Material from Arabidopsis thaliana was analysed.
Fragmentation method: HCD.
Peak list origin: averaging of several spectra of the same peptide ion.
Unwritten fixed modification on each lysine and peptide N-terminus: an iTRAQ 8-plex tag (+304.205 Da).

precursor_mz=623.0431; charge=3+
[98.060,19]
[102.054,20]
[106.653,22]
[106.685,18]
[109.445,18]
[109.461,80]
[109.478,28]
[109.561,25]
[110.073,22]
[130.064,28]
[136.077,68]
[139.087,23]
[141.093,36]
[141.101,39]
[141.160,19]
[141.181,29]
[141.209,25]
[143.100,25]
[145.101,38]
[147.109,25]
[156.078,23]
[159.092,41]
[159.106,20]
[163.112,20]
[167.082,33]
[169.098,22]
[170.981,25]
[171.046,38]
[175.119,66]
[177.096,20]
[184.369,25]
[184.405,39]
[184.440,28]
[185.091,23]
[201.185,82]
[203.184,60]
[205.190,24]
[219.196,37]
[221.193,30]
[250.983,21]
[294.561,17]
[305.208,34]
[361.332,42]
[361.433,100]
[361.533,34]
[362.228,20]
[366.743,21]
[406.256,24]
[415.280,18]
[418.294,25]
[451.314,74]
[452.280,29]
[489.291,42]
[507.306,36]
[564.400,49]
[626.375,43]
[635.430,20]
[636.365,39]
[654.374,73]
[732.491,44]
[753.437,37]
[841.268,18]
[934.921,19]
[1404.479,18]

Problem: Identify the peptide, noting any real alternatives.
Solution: TTFVPSTPPALK [secure]

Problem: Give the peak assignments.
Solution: y(1) +K 451.314, y(2) +L 564.400, y(3) +A 635.430, y(4) +P 732.491, y(4)++ 366.743, y(5)++ +P 415.280, b(1) +T 406.256, b(2) +T 507.306, b(3) +F 654.374, b(4) +V 753.437, b(2)-H2O 489.291, b(3)-H2O 636.365, a(3) 626.375, intact tag 305.208

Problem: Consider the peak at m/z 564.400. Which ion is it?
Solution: Peak m/z 564.400 -> y(2): the last 2 residues (LK), charge 1+.